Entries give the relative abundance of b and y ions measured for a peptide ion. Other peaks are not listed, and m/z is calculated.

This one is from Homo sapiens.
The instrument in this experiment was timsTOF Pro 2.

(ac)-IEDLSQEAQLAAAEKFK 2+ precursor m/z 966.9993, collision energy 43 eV
551.319 [81] y4
622.356 [70] y5
693.393 [64] y6
764.430 [83] y7
857.389 [69] b7
877.514 [60] y8
928.426 [100] b8
1005.573 [72] y9
1076.610 [74] y10
1169.568 [48] b10
1205.652 [43] y11
1240.606 [19] b11
1333.711 [20] y12

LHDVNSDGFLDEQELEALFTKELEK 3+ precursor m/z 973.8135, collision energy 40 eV
251.150 [92] b2
366.177 [56] b3
389.239 [53] y3
465.246 [48] b4
504.292 [86] y8^2
579.289 [74] b5
747.425 [44] y6
781.348 [28] b7
853.946 [77] y14^2
894.493 [51] y7
985.437 [94] b9
1078.614 [86] y9
1098.521 [50] b10
1171.076 [100] y20^2
1213.548 [56] b11
1228.097 [96] y21^2
1277.632 [90] y22^2
1335.145 [64] y23^2

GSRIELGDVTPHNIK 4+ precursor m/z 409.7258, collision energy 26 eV
301.162 [58] b3
374.240 [48] y3
414.246 [40] b4
464.248 [54] b9^2
511.299 [10] y4
543.289 [100] b5
563.299 [42] b11^2
608.352 [60] y5
656.373 [30] b6
709.399 [33] y6
713.394 [31] b7
808.468 [53] y7
828.421 [21] b8
980.516 [21] y9

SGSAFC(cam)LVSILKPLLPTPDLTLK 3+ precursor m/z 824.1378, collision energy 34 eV
361.245 [36] y3
442.758 [68] y8^2
450.198 [16] b5
499.300 [61] y9^2
604.368 [75] y11^2
668.416 [99] y12^2
686.408 [34] y6
723.313 [55] b7
724.958 [43] y13^2
781.500 [90] y14^2
793.952 [54] b15^2
822.381 [39] b8
825.016 [37] y15^2
874.550 [55] y16^2
884.509 [100] y8
931.092 [43] y17^2
997.593 [23] y9
1011.108 [36] y18^2
1022.498 [59] b10
1084.642 [48] y19^2
1106.108 [37] b21^2
1110.677 [35] y10
1120.160 [28] y20^2
1135.582 [27] b11
1163.676 [57] y21^2
1207.730 [40] y11
1263.677 [54] b12
1586.897 [11] b15